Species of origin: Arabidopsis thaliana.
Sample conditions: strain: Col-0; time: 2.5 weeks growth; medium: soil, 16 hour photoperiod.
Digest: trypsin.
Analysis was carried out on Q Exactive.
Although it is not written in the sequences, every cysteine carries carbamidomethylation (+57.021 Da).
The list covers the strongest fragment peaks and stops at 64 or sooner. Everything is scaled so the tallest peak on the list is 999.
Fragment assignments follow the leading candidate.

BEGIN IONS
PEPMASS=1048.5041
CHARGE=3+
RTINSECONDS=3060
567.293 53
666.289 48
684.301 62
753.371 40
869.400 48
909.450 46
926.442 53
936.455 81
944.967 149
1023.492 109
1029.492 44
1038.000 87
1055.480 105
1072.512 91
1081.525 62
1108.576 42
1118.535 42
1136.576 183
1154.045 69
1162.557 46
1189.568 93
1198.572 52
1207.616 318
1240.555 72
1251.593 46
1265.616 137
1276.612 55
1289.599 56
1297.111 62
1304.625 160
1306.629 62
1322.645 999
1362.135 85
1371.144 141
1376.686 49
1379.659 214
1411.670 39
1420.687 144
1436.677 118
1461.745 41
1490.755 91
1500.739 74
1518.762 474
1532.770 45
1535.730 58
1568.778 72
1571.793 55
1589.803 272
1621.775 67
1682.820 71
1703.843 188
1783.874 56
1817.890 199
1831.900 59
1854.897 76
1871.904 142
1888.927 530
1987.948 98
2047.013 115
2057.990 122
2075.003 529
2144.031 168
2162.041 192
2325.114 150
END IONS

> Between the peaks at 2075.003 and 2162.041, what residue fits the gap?
A gap of 87.038 fits serine (S), residue mass 87.032.

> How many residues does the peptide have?
Its length is 29 residues.

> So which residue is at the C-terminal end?
Asparagine, written N.

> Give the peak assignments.
  1023.492 b9
  1136.576 b10
  1207.616 b11
  1322.645 b12
  1518.762 b14
  1589.803 b15
  1703.843 b16
  1817.890 b17
  909.450 b17^2+
  1888.927 b18
  944.967 b18^2+
  2075.003 b19
  1038.000 b19^2+
  2162.041 b20
  1081.525 b20^2+
  2325.114 b21
  1198.572 b22^2+
  1379.659 b25^2+
  1251.593 y23-H2O^2+
  869.400 b8-NH3
  1304.625 b12-H2O
  1571.793 b15-H2O
  1871.904 b18-NH3
  936.455 b18-NH3^2+
  2057.990 b19-NH3
  1029.492 b19-NH3^2+
  2144.031 b20-H2O
  1072.512 b20-H2O^2+
  1154.045 b21-H2O^2+
  1189.568 b22-H2O^2+
  1297.111 b24-H2O^2+
  1371.144 b25-NH3^2+
  1420.687 b26-NH3^2+
  2047.013 a19
  567.293 internal-PVANNA

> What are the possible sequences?
GPIENLFDHLADPVANNAWSYATNFVPGN [99%]

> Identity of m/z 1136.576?
m/z 1136.576 corresponds to b10, i.e. the first 10 residues (GPIENLFDHL), charge 1+.

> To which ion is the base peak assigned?
The peak at m/z 1322.645 is the ion b12, which here means the first 12 residues (GPIENLFDHLAD), charge 1+.